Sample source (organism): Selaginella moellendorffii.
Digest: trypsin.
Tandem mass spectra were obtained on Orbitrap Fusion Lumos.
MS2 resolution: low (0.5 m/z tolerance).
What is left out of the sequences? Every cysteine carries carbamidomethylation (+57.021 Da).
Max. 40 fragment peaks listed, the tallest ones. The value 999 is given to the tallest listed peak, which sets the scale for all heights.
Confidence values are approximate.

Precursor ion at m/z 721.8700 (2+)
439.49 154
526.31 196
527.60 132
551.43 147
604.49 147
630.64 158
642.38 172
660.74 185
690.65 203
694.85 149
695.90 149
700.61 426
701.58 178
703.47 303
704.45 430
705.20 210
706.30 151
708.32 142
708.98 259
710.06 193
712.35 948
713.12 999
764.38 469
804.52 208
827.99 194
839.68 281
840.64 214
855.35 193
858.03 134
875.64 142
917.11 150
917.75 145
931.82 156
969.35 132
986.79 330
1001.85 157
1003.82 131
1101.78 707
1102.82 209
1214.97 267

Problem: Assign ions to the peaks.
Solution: y3 at 439.49; y4 at 526.31; y9++ at 551.43; b5 at 604.49; b6-NH3 at 700.61; b6-NH3 M+1 at 701.58; precursor-H2O++ at 713.12; b7 at 804.52; y7 at 839.68; b8 at 917.75; y8 at 986.79; y9 at 1101.78; y9 M+1 at 1102.82; y10 at 1214.97

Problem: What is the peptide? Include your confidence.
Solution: NNIDFLSLSYTR
Chance of being right: 95%
Alternative assignments: n/a

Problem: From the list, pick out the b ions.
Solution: b5, b7 and b8.

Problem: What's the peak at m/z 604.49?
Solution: The m/z 604.49 peak is b5, meaning the first 5 residues (NNIDF), charge 1+.

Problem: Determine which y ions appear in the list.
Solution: y3, y4, y7, y8, y9 and y10.

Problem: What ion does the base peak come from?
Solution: Ion precursor-H2O++ is the peak at m/z 713.12: the whole peptide after loss of water.